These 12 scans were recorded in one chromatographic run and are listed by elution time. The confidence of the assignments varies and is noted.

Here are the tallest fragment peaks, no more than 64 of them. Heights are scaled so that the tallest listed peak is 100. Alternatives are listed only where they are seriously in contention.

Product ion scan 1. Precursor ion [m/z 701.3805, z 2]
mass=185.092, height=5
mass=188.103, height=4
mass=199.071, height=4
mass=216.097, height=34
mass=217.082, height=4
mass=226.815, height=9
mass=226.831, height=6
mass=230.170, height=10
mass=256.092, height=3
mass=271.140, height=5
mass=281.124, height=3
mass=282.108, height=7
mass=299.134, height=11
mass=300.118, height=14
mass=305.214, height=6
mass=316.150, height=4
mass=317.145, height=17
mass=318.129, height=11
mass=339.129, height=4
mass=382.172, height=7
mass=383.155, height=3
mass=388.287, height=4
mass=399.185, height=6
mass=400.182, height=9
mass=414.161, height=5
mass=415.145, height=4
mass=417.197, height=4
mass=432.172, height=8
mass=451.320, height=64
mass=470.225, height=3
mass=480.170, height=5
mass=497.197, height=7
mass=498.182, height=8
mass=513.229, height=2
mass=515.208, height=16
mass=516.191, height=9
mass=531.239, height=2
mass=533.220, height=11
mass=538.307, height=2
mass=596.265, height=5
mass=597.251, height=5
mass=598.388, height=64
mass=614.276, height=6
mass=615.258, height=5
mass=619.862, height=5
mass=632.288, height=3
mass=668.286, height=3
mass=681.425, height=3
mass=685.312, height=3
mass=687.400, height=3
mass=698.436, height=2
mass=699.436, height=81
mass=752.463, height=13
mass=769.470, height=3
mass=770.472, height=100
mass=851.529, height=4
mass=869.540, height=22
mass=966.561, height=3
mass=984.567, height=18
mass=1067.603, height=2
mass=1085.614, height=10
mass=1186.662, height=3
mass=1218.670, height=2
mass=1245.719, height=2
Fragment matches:
188.10	a2
199.07	b2-NH3
216.10	b2
217.08	internal TD
299.13	b3-H2O
300.12	b3-NH3
305.21	intact tag
316.15	internal TDV
317.15	b3
318.13	internal TTD
400.18	b4-H2O
417.20	internal TTDV
432.17	internal NTTD
451.32	y1
515.21	b5-H2O
516.19	b5-NH3
533.22	b5
598.39	y2
614.28	b6-H2O
615.26	b6-NH3
632.29	b6
681.43	y3-H2O
685.31	b7-H2O
699.44	y3
752.46	y4-H2O
770.47	y4
851.53	y5-H2O
869.54	y5
966.56	y6-H2O
984.57	y6
1067.60	y7-H2O
1085.61	y7
1186.66	y8
Top hit: TNTTDVATFK(tmtpro)
Certainty: firm
Mods: a TMTpro tag on K10
Intensity explained: 80%
Observed mass: 1400.746 Da

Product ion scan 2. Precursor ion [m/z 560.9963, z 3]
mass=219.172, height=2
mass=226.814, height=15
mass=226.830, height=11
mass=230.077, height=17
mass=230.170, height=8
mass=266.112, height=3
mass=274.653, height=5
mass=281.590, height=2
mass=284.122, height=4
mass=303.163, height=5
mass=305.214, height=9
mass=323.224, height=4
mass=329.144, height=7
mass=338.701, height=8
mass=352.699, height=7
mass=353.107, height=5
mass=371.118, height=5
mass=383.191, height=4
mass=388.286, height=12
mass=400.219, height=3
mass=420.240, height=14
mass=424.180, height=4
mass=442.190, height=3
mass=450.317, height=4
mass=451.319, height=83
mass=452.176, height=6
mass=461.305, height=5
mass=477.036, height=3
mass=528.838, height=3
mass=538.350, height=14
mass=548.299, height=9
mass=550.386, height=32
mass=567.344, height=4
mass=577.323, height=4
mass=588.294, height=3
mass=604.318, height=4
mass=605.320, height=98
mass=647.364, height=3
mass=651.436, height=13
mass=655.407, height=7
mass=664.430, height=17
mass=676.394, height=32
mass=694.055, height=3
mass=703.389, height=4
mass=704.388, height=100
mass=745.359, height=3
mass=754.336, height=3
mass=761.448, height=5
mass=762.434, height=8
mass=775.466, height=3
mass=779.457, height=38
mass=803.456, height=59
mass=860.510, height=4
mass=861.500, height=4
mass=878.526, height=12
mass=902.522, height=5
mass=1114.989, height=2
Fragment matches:
230.08	internal N(deam)N
305.21	intact tag
329.14	internal VN(deam)N
420.24	b1
451.32	y1
548.30	b2
550.39	y2
567.34	y8^2
577.32	a3
588.29	b3-NH3
605.32	b3
664.43	y3
676.39	a4
704.39	b4
761.45	y4-H2O
762.43	y4-NH3
775.47	a5
779.46	y4
803.46	b5
861.50	y5-NH3
878.53	y5
902.52	b6
Top hit: (tmtpro)-DQGVVVN(deam)NVK(tmtpro)
Certainty: firm
Mods: a TMTpro tag on the N-terminus, deamidation on N7 and a TMTpro tag on K10
Intensity explained: 75%
Observed mass: 1679.967 Da

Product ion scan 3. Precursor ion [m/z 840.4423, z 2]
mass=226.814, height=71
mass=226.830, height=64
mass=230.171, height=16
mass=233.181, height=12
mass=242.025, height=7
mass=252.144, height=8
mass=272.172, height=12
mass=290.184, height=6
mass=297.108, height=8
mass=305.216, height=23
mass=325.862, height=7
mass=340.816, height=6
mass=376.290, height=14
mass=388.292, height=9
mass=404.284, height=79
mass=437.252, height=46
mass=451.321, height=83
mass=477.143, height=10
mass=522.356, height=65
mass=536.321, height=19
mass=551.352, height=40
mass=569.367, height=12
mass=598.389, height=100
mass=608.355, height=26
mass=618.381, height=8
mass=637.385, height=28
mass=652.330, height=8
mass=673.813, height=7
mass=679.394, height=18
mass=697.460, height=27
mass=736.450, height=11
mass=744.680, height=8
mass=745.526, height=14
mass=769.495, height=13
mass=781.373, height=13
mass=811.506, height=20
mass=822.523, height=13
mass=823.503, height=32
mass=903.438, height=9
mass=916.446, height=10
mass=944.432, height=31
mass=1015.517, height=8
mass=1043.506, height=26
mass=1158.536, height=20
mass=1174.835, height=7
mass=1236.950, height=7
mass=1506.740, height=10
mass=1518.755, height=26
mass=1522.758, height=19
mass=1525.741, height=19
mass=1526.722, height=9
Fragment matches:
305.22	intact tag
451.32	y1
522.36	y2
637.39	y3
652.33	b3
736.45	y4
781.37	b4
916.45	a5
944.43	b5
1015.52	a6
1043.51	b6
1158.54	b7
Top hit: (tmtpro)-SMEEYVN(deam)AK(tmtpro)
Certainty: firm
Mods: a TMTpro tag on the N-terminus, deamidation on N7 and a TMTpro tag on K9
Intensity explained: 28%
Observed mass: 1678.870 Da

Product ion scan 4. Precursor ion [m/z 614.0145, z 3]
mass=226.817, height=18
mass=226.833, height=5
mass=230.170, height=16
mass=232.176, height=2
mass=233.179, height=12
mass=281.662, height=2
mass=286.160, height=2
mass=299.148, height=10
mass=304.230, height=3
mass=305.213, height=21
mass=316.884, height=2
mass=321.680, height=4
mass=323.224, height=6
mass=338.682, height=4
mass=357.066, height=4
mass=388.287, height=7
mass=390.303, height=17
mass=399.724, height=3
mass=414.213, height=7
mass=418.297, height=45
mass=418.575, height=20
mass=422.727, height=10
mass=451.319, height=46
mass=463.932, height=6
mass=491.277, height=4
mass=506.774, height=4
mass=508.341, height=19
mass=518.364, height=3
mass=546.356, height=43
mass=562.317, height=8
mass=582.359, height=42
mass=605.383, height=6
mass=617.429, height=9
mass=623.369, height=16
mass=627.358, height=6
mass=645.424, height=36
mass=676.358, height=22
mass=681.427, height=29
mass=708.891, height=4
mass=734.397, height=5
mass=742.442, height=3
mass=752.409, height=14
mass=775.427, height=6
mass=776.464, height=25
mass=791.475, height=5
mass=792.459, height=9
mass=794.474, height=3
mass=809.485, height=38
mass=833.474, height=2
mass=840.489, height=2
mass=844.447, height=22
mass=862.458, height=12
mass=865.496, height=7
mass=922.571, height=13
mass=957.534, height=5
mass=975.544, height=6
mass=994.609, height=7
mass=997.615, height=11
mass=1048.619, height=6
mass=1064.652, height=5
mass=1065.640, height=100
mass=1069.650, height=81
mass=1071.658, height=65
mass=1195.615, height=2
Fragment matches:
305.21	intact tag
451.32	y1
491.28	b2
508.34	y2
562.32	b3
623.37	y3
676.36	b4
734.40	y4-H2O
752.41	y4
775.43	b5
844.45	b6-H2O
862.46	b6
865.50	y5
957.53	b7-H2O
975.54	b7
Top hit: (tmtpro)-EGANVSIIEN(deam)GK(tmtpro)
Certainty: firm
Mods: a TMTpro tag on the N-terminus, deamidation on N10 and a TMTpro tag on K12
Intensity explained: 22%
Observed mass: 1839.022 Da

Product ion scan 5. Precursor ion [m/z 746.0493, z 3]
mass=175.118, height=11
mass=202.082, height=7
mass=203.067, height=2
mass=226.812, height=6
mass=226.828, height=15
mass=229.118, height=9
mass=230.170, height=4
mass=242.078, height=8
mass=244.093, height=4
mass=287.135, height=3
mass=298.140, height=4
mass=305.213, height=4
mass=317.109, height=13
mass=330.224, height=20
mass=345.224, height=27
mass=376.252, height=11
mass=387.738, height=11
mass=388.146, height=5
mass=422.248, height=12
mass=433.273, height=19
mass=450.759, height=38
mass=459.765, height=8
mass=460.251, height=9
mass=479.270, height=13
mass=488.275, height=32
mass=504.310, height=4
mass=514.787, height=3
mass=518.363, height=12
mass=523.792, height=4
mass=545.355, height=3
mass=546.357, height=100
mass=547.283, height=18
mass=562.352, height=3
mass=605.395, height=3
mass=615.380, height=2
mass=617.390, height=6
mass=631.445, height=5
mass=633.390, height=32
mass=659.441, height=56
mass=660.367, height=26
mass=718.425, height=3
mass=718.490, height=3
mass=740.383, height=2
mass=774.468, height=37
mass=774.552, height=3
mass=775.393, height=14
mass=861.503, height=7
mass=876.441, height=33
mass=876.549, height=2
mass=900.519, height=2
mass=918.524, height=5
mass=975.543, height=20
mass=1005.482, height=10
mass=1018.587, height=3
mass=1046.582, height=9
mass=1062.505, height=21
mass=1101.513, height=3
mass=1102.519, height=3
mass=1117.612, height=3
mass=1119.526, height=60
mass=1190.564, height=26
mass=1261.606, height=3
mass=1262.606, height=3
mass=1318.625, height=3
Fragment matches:
175.12	y1
202.08	internal SGG
203.07	internal N(deam)S
229.12	internal IN(deam)
244.09	internal GGE
305.21	intact tag
317.11	internal N(deam)SGG
345.22	y3
376.25	b1
433.27	b2
460.25	y4
518.36	a3
546.36	b3
547.28	y5
631.45	a4
659.44	b4
660.37	y6
774.47	b5
775.39	y7
861.50	b6
876.44	y8
900.52	b7-H2O
918.52	b7
975.54	b8
1005.48	y9
1018.59	a9
1046.58	b9
1062.51	y10
1101.51	y11-H2O
1102.52	y11-H2O iso1
1117.61	b10
1119.53	y11
1190.56	y12
1261.61	y13
1262.61	y13 iso1
1318.63	y14
Top hit: (tmtpro)-AGLIN(deam)SGGAAGGETDLSDAVR
Certainty: firm
Mods: a TMTpro tag on the N-terminus and deamidation on N5
Intensity explained: 70%
Observed mass: 2235.126 Da

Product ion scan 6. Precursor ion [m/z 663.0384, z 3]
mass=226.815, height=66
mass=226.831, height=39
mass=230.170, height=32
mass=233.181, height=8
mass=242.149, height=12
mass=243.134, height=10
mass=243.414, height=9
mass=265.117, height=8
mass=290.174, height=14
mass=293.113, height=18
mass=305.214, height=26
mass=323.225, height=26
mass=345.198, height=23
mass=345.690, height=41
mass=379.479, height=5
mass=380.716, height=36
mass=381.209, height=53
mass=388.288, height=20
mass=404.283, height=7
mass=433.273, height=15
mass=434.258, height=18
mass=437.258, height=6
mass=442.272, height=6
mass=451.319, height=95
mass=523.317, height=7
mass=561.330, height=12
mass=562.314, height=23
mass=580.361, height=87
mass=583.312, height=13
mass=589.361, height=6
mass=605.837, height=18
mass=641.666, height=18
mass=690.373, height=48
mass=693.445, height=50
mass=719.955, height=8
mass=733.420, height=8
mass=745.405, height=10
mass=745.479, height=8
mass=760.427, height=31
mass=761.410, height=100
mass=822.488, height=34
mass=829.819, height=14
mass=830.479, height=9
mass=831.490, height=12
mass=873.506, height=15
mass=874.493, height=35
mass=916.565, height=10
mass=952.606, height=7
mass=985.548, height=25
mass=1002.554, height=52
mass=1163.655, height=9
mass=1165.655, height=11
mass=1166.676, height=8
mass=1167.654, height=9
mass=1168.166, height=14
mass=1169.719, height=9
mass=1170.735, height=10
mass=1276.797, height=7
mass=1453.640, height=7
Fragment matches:
242.15	internal LQ
243.13	internal EL
265.12	internal YE-CO
293.11	internal YE
305.21	intact tag
433.27	b1
451.32	y1
562.31	b2
580.36	y2
690.37	b3
693.45	y3
733.42	a4
761.41	b4
822.49	y4
874.49	b5
985.55	y5
1002.55	b6
Top hit: (tmtpro)-QQ(deam)QALQYELEK(tmtpro)
Certainty: tentative
Also possible: (tmtpro)-Q(deam)QQALQYELEK(tmtpro) [speculative]; (tmtpro)-QQQ(deam)ALQYELEK(tmtpro) [speculative]
Observed mass: 1986.093 Da

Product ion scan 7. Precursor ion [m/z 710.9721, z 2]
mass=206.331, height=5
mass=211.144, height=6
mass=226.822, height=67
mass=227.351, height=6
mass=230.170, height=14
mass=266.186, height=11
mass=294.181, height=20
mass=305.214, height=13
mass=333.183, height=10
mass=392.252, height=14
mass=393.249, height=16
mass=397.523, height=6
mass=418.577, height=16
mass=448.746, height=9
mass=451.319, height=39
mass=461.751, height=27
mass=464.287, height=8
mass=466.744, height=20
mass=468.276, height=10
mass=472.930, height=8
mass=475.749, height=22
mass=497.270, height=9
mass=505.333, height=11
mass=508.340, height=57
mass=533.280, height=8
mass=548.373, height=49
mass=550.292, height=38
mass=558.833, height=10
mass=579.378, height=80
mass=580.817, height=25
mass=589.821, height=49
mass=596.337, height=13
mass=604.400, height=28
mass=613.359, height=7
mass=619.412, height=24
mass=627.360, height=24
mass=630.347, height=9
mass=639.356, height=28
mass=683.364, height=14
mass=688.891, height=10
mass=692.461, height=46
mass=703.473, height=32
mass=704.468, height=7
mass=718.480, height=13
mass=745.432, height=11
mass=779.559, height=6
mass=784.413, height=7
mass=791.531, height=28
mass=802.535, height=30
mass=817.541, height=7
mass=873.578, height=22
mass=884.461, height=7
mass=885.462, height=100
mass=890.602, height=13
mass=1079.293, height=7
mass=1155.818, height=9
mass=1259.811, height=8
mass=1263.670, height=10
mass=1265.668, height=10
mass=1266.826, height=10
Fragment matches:
305.21	intact tag
392.25	b1
451.32	y1
505.33	b2
548.37	y2
604.40	b3
619.41	y3
703.47	b4
718.48	y4
802.54	b5
817.54	y5
873.58	b6
Top hit: (tmtpro)-SLVVVAPK(tmtpro)
Certainty: firm
Mods: a TMTpro tag on the N-terminus and a TMTpro tag on K8
Intensity explained: 23%
Observed mass: 1419.930 Da

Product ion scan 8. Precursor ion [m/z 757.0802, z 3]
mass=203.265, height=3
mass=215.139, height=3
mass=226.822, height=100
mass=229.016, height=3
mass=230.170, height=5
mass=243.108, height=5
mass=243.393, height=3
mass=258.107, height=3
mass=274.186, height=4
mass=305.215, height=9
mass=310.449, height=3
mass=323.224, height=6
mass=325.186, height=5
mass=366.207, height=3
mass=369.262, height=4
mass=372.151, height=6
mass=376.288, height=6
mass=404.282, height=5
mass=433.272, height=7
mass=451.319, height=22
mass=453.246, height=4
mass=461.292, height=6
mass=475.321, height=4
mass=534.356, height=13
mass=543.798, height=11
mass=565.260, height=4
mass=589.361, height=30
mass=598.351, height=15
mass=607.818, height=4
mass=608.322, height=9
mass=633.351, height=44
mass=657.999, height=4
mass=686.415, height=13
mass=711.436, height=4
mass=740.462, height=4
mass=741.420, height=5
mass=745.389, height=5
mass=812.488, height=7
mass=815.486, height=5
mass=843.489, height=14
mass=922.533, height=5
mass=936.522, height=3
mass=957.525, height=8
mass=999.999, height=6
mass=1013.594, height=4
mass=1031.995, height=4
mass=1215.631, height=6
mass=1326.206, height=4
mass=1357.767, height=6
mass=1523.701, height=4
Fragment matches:
305.22	intact tag
325.19	internal PIN
433.27	b1
451.32	y1
534.36	y2-CH4SO
598.35	y2
633.35	b3
711.44	y3
812.49	y4
843.49	b5
957.53	b6
1215.63	b8
Top hit: (tmtpro)-QAEPINQ(deam)EIETLM(ox)K(tmtpro)
Certainty: fair
Also possible: (tmtpro)-QAEPIN(deam)QEIETLM(ox)K(tmtpro) [speculative]
Observed mass: 2268.219 Da

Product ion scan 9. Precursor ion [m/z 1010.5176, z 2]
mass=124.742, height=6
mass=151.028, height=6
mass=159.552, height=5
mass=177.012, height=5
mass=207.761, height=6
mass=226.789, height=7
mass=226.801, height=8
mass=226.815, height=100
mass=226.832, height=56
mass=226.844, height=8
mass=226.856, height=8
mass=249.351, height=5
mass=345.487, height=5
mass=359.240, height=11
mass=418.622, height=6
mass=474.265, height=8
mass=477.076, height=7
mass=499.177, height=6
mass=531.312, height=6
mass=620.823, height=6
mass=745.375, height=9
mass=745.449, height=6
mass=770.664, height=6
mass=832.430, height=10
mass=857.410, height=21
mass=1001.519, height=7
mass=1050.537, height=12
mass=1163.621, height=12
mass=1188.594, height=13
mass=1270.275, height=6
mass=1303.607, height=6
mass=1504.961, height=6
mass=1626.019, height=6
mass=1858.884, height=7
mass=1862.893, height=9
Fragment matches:
359.24	y3
474.27	y4
499.18	internal PGNDD
531.31	b2
745.38	y14^2
832.43	b5
857.41	y8
1001.52	precursor-H2O^2
1050.54	b7
1163.62	b8
1188.59	y11
1303.61	y12
Top hit: (tmtpro)-PESVDFAIPGNDDAIR
Certainty: good
Mods: a TMTpro tag on the N-terminus
Intensity explained: 30%
Observed mass: 2019.021 Da

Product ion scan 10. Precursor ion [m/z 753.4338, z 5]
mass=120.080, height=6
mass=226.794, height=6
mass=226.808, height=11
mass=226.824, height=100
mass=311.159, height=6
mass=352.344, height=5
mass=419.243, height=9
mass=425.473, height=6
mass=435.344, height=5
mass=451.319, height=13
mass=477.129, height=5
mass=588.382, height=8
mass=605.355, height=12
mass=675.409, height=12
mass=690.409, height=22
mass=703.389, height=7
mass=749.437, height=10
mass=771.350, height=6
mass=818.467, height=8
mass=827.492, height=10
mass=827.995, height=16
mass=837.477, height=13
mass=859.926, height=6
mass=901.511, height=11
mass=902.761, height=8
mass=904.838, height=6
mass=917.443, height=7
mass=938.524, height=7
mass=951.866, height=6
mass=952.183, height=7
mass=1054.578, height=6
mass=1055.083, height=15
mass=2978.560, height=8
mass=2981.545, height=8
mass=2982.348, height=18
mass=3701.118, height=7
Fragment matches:
120.08	imm. F
451.32	y1
588.38	y2
605.36	internal GK(tmtpro)D
675.41	y3
690.41	b4
703.39	y13^3
818.47	y9^2
827.49	b10^2
828.00	b10^2 iso1
837.48	b5
904.84	y16^3
1054.58	y13^2
1055.08	y13^2 iso1
Top hit: (tmtpro)-SIGQFLVGK(tmtpro)DPDIFDEK(tmtpro)GQVSHK(tmtpro) isolated at M+2
Certainty: good
Mods: a TMTpro tag on the N-terminus, a TMTpro tag on K9, a TMTpro tag on K17 and a TMTpro tag on K23
Intensity explained: 37%
Observed mass: 3762.133 Da (M+2 peak)

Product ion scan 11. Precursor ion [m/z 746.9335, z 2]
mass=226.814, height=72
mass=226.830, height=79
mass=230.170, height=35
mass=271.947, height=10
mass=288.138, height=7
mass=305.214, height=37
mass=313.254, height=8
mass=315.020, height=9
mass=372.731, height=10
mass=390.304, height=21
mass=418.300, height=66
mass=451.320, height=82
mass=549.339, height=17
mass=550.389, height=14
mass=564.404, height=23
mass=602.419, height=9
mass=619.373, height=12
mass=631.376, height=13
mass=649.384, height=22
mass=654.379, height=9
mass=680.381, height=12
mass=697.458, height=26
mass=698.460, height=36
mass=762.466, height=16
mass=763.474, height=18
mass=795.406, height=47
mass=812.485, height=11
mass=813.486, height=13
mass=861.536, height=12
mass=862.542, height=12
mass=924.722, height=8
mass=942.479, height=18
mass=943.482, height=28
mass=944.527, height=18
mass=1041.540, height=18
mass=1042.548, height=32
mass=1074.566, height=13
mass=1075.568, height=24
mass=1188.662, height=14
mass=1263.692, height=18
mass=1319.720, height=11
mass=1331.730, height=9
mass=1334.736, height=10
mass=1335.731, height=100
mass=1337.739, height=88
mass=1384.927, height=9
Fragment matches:
305.21	intact tag
390.30	a1
418.30	b1
451.32	y1
549.34	b2
550.39	y2
680.38	b3
697.46	y3
698.46	y3 iso1
795.41	b4
812.49	y4
813.49	y4 iso1
942.48	b5
943.48	b5 iso1
1041.54	b6
1042.55	b6 iso1
1074.57	y6
1075.57	y6 iso1
Top hit: (tmtpro)-LMMDFVK(tmtpro) isolated at M+1
Certainty: firm
Mods: a TMTpro tag on the N-terminus and a TMTpro tag on K7
Intensity explained: 44%
Observed mass: 1491.852 Da (M+1 peak)

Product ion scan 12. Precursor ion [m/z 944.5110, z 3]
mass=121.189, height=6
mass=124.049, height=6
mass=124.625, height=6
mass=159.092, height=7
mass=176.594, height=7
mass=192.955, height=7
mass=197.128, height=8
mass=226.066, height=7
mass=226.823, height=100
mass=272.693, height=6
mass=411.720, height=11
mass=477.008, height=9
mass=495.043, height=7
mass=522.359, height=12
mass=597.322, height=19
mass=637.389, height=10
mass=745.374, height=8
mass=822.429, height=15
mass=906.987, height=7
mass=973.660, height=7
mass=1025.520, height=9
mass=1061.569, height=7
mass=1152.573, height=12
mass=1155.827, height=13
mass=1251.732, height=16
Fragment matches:
159.09	imm. W
522.36	y2
597.32	b2
637.39	y3
822.43	b4
1152.57	b7
1251.73	y9
Top hit: (tmtpro)-EYPQMAQWLQPVFASLDAK(tmtpro) isolated at M+1
Certainty: good
Mods: a TMTpro tag on the N-terminus and a TMTpro tag on K19
Intensity explained: 28%
Observed mass: 2830.511 Da (M+1 peak)

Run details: The proteins had been digested by trypsin. Instrument: Orbitrap Fusion Lumos.